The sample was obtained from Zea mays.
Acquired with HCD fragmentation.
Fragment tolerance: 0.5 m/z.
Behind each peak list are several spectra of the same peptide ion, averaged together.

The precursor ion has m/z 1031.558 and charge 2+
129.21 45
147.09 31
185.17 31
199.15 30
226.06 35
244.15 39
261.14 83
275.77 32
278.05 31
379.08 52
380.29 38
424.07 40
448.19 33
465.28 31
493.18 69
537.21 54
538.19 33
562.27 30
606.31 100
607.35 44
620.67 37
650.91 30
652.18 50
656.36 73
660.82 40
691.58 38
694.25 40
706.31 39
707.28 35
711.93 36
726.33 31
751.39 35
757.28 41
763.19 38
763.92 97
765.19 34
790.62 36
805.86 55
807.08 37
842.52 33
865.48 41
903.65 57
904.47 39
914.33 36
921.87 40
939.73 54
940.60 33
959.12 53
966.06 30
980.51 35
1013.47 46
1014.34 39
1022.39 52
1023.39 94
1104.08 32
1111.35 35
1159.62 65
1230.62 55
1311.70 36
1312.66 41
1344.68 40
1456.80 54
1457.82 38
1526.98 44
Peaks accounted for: y1+ +K 147.09; y2+ +N 261.14; y3+ +Y 424.07; y4+ +L 537.21; y5+ +D 652.18; y6+ +V 751.39; y10+ 1159.62; y11+ +A 1230.62; y13+ +LL 1456.80; y15++ +NI 842.52; y17++ +GH 939.73; b2+ +IA 185.17; b4+ +GH 379.08; b5+ +N 493.18; b6+ +I 606.31; b9+ +LLA 903.65; b13+ 1311.70; b6+ M+1 607.35; b9+ M+1 904.47; y13+ M+1 1457.82
Best match: IAGHNILLAHAEAVDLYNK
Conf.: confident
PTMs: none; Molecular formula: C93H148N26O27; Calculated monoisotopic mass: 2061.1007 Da; Matched intensity: 36%; Bonds covered: 12 of 18; Organism: Zea mays; Residues whose order the peaks leave open: I1-A2, G3-H4, H10-A13